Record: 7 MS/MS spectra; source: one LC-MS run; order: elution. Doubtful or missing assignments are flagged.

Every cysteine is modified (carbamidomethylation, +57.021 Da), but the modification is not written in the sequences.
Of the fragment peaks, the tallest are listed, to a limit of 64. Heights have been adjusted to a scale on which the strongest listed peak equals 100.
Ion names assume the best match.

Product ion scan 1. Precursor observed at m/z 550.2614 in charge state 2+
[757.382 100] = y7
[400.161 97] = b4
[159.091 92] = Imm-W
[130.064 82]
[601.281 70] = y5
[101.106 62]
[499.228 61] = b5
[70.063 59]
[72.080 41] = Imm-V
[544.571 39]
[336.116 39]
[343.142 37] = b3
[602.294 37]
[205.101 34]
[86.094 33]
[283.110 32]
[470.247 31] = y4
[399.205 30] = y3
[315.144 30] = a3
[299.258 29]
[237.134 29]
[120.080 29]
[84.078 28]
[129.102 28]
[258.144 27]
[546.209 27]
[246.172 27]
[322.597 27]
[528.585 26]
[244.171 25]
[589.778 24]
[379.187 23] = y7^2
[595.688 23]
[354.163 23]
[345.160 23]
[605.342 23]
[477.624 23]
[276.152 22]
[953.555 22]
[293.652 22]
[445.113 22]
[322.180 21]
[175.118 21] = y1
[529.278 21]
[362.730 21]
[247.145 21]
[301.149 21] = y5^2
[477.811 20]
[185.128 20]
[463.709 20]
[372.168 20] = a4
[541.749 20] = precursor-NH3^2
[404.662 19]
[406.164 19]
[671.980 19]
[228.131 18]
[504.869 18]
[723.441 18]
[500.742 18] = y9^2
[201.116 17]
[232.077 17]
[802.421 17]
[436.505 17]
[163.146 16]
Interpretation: [Formyl]-AGWGVMASHR
Confidence: 90%
Molecular formula: C47H70N16O13S; Intensity explained: 36%; Bonds covered: 7 of 9

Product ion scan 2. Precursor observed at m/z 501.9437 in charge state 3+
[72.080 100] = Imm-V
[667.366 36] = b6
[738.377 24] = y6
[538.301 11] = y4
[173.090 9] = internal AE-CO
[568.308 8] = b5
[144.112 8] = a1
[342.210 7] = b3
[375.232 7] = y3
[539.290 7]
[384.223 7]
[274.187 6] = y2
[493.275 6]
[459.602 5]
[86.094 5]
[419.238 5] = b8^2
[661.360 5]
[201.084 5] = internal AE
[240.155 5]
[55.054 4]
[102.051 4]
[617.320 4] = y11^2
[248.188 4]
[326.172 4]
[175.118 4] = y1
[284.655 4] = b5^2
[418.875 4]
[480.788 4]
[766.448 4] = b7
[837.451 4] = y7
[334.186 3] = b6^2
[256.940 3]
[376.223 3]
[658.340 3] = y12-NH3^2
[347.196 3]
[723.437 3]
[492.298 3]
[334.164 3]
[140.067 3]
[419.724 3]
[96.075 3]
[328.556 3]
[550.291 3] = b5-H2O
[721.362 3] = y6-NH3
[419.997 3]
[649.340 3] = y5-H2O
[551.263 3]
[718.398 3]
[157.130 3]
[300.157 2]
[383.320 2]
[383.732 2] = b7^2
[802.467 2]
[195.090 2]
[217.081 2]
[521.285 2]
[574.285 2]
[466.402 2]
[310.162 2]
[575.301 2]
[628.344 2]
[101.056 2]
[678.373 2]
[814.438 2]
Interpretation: K[Carbamyl]VAPEVVAEYTVR
Confidence: 80%
Alternative assignments: [Carbamyl]-KVAPEVVAEYTVR, probability 5%
The site of the modification is ambiguous.
Protein match: Fructose-bisphosphate aldolase (L484_013808, W9QQH1); Position in protein: 237-249

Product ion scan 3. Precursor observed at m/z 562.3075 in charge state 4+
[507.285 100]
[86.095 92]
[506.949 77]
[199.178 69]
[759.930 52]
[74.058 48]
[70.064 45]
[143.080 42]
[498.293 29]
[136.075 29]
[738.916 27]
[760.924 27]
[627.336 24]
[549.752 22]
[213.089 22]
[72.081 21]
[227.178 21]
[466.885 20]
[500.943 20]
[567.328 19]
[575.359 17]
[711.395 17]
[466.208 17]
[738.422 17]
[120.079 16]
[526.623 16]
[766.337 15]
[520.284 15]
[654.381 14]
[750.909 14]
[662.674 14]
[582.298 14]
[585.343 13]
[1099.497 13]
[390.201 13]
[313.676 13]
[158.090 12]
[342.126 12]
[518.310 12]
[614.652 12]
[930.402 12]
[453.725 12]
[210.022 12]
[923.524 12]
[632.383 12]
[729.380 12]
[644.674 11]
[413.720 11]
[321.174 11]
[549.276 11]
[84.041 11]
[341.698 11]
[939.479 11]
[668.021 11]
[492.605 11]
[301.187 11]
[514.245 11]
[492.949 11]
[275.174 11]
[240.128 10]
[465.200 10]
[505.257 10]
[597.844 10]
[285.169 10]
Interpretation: unknown

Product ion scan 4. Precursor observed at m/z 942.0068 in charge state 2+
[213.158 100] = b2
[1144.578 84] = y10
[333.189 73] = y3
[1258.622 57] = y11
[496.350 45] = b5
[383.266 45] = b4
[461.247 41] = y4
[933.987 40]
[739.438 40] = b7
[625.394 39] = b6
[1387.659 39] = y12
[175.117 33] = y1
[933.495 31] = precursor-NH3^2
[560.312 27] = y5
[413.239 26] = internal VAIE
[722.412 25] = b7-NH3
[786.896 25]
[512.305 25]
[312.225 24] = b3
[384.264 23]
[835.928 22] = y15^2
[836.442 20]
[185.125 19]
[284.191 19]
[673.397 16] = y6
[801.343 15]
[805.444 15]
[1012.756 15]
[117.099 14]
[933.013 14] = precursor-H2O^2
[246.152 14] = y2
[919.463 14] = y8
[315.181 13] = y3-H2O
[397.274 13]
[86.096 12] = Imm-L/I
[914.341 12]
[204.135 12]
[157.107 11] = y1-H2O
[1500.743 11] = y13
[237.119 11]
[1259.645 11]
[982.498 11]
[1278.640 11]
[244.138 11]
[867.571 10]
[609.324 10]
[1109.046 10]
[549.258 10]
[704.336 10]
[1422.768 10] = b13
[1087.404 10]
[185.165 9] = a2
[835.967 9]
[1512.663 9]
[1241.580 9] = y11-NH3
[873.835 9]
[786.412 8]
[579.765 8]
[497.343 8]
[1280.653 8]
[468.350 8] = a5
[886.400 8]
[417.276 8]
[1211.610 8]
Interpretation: VIVAIENPQDMIVQSAR
Confidence: 99%
Molecular formula: C81H139N23O26S; Intensity explained: 66%; Bonds covered: 13 of 16; Protein match: Small ribosomal subunit protein uS2 (L484_020343, W9RN56); Position in protein: 62-78

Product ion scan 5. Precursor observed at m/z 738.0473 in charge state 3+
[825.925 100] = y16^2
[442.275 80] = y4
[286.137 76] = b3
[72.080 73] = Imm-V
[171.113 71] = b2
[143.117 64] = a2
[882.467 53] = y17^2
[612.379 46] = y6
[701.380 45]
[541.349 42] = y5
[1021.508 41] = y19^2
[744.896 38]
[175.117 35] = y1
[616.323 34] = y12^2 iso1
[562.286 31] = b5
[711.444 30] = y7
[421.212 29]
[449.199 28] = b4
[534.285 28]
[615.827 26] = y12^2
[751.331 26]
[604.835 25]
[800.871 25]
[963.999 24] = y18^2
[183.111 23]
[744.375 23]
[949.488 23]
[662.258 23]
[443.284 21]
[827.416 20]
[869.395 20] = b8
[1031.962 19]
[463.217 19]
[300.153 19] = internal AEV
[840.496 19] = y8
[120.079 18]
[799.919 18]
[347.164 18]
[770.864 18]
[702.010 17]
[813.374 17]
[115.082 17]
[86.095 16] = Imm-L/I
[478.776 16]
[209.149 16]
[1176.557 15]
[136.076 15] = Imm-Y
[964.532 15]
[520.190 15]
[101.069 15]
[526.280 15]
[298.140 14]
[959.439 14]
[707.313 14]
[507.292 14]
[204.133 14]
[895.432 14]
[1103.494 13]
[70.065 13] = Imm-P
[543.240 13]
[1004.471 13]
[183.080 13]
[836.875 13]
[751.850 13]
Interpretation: AVDYLYSGIPEAAEVAVPVAR, carrying a sodium ion in place of a proton (+21.982 Da) at an undetermined site
Confidence: 90%
Protein match: Ubiquitin receptor RAD23 (L484_004410, W9SKK2); Position in protein: 231-251

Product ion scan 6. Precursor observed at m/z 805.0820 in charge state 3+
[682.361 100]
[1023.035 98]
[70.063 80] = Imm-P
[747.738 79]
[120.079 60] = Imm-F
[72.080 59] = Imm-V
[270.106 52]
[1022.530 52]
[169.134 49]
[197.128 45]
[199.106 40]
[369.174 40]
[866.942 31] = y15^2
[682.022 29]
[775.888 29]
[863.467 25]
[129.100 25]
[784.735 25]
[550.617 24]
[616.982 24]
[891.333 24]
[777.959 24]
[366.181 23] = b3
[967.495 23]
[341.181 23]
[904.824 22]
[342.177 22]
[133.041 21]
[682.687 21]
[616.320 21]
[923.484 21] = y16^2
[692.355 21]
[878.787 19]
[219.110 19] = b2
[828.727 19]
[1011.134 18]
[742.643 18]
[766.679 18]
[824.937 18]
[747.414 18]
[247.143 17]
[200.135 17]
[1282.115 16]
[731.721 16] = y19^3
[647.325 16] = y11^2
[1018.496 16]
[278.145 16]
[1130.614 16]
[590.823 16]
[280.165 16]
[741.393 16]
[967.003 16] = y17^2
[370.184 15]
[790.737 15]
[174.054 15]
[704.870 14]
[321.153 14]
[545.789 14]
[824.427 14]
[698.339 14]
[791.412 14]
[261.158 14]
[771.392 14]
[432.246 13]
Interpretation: FAFLSLGRPEYLQDNDIVASR as its M+2 isotope
Confidence: 35%
Alternative assignments: something unlisted, probability 65%

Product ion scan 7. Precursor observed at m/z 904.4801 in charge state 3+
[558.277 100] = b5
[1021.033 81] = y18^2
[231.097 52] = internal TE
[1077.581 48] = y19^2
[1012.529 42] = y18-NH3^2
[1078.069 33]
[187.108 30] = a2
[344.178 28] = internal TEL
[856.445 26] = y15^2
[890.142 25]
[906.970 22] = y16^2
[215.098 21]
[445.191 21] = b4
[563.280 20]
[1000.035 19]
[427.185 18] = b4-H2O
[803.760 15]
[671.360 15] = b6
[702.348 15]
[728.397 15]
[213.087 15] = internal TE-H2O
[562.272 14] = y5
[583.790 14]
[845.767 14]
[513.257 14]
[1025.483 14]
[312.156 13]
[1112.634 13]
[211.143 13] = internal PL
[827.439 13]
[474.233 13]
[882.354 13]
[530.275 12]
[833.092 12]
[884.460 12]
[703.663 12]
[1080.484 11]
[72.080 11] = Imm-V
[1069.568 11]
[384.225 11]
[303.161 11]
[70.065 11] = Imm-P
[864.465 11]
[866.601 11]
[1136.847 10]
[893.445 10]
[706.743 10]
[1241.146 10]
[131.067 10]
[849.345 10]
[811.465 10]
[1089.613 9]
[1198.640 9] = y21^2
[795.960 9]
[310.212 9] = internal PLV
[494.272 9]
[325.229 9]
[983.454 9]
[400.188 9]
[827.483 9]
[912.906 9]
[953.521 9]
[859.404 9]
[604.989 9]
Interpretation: DVTELIGK[Carbamyl]TPLVYLNHVVDGCVAR
Confidence: 40%
Alternative assignments: something unlisted, probability 60%

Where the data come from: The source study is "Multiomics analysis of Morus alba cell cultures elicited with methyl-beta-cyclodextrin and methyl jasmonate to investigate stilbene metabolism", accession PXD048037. In terms of species, the sample is from Morus alba. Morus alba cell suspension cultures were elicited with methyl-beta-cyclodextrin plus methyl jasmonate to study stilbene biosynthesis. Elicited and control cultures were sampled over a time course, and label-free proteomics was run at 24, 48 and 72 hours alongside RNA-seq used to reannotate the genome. Lyophilized cells washed, phenol protein extraction, methanol/ammonium acetate precipitation, trypsin digestion, C18 cleanup; Agilent 1290 UHPLC with AdvanceBio Peptide mapping column, 3-40% ACN gradient, 6550 iFunnel Q-TOF, Auto MS/MS top 20, label-free. Recorded for this sample: material: suspension culture cells; extract: total protein, phenol extraction, tryptic digest. The peptides come from proteins digested with trypsin. The peptide ions were fragmented by CID; the mass spectrometer was 6550 iFunnel Q-TOF LC/MS.